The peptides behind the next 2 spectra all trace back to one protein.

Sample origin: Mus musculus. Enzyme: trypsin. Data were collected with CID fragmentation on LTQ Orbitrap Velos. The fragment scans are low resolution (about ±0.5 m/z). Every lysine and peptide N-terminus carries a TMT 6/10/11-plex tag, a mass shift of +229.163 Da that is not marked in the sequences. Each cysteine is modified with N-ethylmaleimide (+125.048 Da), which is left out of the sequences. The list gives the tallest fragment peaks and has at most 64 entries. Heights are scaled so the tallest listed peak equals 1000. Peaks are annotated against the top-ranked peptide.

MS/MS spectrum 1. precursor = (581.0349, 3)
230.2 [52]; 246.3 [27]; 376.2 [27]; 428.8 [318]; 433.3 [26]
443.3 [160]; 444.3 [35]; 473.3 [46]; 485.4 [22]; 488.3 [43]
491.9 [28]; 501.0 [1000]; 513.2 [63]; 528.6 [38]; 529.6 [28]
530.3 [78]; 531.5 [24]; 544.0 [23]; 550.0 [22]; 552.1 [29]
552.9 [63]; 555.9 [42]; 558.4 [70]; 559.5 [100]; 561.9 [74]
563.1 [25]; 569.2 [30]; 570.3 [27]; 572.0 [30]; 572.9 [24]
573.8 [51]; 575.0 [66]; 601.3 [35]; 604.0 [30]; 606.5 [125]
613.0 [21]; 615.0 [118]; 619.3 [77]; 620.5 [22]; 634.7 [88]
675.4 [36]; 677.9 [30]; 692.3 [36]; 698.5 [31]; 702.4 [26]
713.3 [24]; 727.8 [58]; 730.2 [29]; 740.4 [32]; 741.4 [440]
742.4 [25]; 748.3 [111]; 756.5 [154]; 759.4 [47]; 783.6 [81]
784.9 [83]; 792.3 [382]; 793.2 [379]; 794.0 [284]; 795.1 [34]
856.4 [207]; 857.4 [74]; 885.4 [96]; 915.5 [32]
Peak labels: y1 376.2 | y2 473.3 | y3 530.3 | y5++ 501.0 | y6++ 558.4 | y7++ 615.0 | b5 741.4 | b7++ 606.5 | b8++ 634.7 | a3 485.4 | b5 isotope 742.4
Likeliest peptide: GPELDLKGPK
Confidence: 99%

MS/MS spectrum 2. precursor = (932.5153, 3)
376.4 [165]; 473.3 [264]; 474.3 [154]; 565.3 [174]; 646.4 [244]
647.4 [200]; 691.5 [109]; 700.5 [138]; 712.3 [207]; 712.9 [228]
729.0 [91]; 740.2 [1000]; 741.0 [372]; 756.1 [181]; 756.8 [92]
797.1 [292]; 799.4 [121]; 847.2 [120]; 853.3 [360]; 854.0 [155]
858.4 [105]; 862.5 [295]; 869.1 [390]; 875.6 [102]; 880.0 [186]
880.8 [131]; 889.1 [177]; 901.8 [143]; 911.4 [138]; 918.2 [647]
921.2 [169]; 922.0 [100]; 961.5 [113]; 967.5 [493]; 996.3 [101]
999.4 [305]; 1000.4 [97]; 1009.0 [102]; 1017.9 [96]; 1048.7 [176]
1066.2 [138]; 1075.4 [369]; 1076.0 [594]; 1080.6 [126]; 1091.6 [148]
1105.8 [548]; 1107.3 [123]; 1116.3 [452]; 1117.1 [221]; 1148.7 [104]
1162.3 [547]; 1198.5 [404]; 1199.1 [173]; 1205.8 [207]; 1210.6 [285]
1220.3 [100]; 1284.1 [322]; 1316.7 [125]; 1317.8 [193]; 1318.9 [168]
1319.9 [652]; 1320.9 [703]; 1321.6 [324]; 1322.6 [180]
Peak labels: y1 376.4 | y2 473.3 | y4 700.5 | y5 799.4 | y16++ 1116.3 | b3 565.3 | b9++ 712.9 | b10++ 756.1 | b12++ 869.1 | b14++ 999.4 | b15++ 1048.7 | b16++ 1105.8 | b17++ 1162.3 | b18++ or y18++ 1210.6
Likeliest peptide: FGMPGFKAESPEMEVNLPK
Confidence: 98%

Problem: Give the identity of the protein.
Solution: AHNAK nucleoprotein (Ahnak, E9Q616).